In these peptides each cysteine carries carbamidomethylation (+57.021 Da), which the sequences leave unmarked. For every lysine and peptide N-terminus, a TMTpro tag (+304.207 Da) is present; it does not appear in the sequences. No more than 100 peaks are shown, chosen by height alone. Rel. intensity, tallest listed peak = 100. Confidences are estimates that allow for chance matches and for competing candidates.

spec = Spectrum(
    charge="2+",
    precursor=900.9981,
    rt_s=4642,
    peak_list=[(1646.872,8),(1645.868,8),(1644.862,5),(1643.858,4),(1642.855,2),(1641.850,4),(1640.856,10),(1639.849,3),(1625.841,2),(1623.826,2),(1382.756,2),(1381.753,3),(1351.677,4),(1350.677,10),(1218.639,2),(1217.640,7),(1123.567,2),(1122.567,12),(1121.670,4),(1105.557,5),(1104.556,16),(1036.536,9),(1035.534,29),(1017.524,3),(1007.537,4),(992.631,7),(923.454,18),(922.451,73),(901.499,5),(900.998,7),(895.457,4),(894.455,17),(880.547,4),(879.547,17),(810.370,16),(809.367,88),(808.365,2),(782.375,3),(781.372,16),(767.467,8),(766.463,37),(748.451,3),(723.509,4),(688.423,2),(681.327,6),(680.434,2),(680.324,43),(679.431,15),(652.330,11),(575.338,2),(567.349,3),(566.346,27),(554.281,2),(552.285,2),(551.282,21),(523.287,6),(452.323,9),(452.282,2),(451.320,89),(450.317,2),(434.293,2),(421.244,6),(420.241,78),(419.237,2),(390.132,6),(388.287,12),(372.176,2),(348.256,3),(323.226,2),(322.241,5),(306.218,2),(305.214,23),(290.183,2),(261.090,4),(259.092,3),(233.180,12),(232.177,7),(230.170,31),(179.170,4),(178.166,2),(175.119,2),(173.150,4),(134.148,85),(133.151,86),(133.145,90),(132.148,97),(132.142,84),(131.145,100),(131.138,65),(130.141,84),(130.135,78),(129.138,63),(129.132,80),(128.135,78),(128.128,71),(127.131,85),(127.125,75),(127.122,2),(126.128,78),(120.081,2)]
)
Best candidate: DMEELLSLDK
Confidence: secure
Formula: C66[13C]14H135N13[15N]4O26S
Theoretical neutral mass: 1799.9836 Da
Mass error: -1.1 ppm
Matched intensity: 93%
Cleavages seen: 9 of 9
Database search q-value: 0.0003
Neutral mass: 1799.982 Da
What each peak is: 126.128 = reporter ion | 127.122 = reporter ion | 127.125 = reporter ion | 127.131 = reporter ion | 128.128 = reporter ion | 128.135 = reporter ion | 129.132 = reporter ion | 129.138 = reporter ion | 130.135 = reporter ion | 130.141 = reporter ion | 131.138 = reporter ion | 131.145 = reporter ion | 132.142 = reporter ion | 132.148 = reporter ion | 133.145 = reporter ion | 133.151 = reporter ion | 134.148 = reporter ion | 259.092 = internal EE | 261.090 = internal ME | 305.214 = intact tag | 306.218 = intact tag+i | 372.176 = internal EEL | 390.132 = internal MEE | 420.241 = b1 | 421.244 = b1+i | 434.293 = y1-NH3 | 451.320 = y1 | 452.323 = y1+i | 523.287 = a2 | 551.282 = b2 | 552.285 = b2+i | 566.346 = y2 | 567.349 = y2+i | 652.330 = a3 | 679.431 = y3 | 680.324 = b3 | 680.434 = y3+i | 681.327 = b3+i | 748.451 = y4-H2O | 766.463 = y4 | 767.467 = y4+i | 781.372 = a4 | 782.375 = a4+i | 809.367 = b4 | 810.370 = b4+i | 879.547 = y5 | 880.547 = y5+i | 894.455 = a5 | 895.457 = a5+i | 900.998 = prec^2 | 901.499 = prec^2+i | 922.451 = b5 | 923.454 = b5+i | 992.631 = y6 | 1007.537 = a6 | 1017.524 = b6-H2O | 1035.534 = b6 | 1036.536 = b6+i | 1104.556 = b7-H2O | 1105.557 = b7-H2O+i | 1121.670 = y7 | 1122.567 = b7 | 1123.567 = b7+i | 1217.640 = b8-H2O | 1218.639 = b8-H2O+i | 1350.677 = b9 | 1351.677 = b9+i | 1381.753 = y9 | 1382.756 = y9+i

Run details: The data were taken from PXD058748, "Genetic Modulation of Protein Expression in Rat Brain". Source species: Rattus norvegicus. The sample: material: whole brain. enzyme=trypsin. For these measurements the instrument was Orbitrap Fusion and fragmentation was done by HCD.